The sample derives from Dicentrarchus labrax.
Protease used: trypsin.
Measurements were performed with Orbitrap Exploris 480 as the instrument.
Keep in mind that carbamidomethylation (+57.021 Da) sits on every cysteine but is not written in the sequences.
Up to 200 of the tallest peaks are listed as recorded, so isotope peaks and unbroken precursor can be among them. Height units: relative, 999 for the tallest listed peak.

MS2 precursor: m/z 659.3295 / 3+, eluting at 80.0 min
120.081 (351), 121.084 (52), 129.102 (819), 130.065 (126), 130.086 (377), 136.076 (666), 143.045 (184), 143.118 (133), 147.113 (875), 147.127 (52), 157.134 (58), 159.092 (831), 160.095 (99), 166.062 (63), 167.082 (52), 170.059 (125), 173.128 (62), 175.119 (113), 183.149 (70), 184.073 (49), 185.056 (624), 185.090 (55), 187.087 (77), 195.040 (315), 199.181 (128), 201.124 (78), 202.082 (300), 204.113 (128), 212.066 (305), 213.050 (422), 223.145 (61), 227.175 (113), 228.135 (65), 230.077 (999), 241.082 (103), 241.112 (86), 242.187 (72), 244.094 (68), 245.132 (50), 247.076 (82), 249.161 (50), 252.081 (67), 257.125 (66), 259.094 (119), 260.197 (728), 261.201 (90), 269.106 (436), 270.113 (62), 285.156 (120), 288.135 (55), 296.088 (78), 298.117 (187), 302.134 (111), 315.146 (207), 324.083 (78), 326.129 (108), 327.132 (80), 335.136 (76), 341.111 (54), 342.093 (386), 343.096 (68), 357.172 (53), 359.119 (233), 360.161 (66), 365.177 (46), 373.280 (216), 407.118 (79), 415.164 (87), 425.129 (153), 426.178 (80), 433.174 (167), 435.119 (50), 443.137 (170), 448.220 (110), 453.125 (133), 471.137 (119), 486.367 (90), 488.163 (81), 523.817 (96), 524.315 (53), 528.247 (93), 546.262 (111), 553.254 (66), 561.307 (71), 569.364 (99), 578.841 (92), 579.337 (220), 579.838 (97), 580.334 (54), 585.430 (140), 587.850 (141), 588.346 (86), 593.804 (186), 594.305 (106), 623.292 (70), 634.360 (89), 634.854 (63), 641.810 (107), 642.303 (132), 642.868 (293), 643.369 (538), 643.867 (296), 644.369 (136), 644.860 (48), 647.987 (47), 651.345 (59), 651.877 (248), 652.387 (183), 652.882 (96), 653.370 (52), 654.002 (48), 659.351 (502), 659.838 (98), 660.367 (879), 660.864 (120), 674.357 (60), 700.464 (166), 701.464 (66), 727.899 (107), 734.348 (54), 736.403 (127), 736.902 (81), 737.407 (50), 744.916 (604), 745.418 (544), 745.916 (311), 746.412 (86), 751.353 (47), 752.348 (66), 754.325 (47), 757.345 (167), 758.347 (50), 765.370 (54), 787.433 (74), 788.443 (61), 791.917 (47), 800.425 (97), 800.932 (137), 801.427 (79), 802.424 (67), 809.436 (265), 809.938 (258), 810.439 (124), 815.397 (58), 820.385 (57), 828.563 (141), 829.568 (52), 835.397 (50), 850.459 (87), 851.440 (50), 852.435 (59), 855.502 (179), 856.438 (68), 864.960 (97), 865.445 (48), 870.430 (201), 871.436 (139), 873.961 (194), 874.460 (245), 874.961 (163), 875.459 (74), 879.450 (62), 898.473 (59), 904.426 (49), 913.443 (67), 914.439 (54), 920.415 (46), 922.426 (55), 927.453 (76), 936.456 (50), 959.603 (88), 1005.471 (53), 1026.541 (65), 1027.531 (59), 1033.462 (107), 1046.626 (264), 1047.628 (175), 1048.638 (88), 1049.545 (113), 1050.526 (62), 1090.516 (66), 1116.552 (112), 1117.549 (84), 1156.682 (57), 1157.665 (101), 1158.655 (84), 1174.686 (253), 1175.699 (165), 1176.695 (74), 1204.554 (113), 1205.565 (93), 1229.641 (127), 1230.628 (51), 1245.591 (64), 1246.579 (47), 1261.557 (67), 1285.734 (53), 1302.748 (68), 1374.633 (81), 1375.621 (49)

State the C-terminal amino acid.
That is lysine (K).

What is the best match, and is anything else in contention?
DNEEWQQSMKDVLIIK
Confidence: 99%

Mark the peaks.
147.113 -> y1, 260.197 -> y2, 373.280 -> y3, 486.367 -> y4, 585.430 -> y5, 700.464 -> y6, 828.563 -> y7, 959.603 -> y8, 1046.626 -> y9, 523.817 -> y9^2, 1174.686 -> y10, 587.850 -> y10^2, 1302.748 -> y11, 651.877 -> y11^2, 744.916 -> y12^2, 809.436 -> y13^2, 873.961 -> y14^2, 230.077 -> b2, 359.119 -> b3, 488.163 -> b4, 129.102 -> y1-H2O, 130.086 -> y1-NH3, 242.187 -> y2-H2O, 1156.682 -> y10-H2O, 1157.665 -> y10-NH3, 578.841 -> y10-H2O^2, 579.337 -> y10-NH3^2, 1285.734 -> y11-NH3, 642.868 -> y11-H2O^2, 643.369 -> y11-NH3^2, 736.403 -> y12-NH3^2, 800.425 -> y13-H2O^2, 800.932 -> y13-NH3^2, 864.960 -> y14-H2O^2, 865.445 -> y14-NH3^2, 212.066 -> b2-H2O, 213.050 -> b2-NH3, 341.111 -> b3-H2O, 342.093 -> b3-NH3, 471.137 -> b4-NH3, 202.082 -> a2, 199.181 -> internal LI-CO, 227.175 -> internal LI, 241.082 -> internal EE-H2O, 244.094 -> internal NE, 257.125 -> internal QQ, 259.094 -> internal EE, 315.146 -> internal WQ, 159.092 -> imm. W, 160.095 -> imm. W+i, 261.201 -> y2+i, 343.096 -> b3-NH3+i, 524.315 -> y9^2+i, 579.838 -> y10-NH3^2+i, 580.334 -> y10-NH3^2+2i, 588.346 -> y10^2+i, 643.867 -> y11-NH3^2+i, 644.369 -> y11-NH3^2+2i, 701.464 -> y6+i, 736.902 -> y12-NH3^2+i, 737.407 -> y12-NH3^2+2i, 745.418 -> y12^2+i, 745.916 -> y12^2+2i, 746.412 -> y12^2+3i, 801.427 -> y13-NH3^2+i, 809.938 -> y13^2+i, 810.439 -> y13^2+2i, 829.568 -> y7+i, 874.460 -> y14^2+i, 874.961 -> y14^2+2i, 875.459 -> y14^2+3i, 1047.628 -> y9+i, 1048.638 -> y9+2i, 1175.699 -> y10+i, 1176.695 -> y10+2i

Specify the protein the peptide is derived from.
Ig-like domain-containing protein (A0A8C4HRT4), residues 159 to 174.

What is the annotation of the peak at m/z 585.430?
The peak at m/z 585.430 belongs to y5, i.e. the last 5 residues (VLIIK), charge 1+.

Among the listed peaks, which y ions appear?
y1, y2, y3, y4, y5, y6, y7, y8, y9, y10, y11, y12, y13 and y14.

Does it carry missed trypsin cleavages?
Uncut after K10; total 1.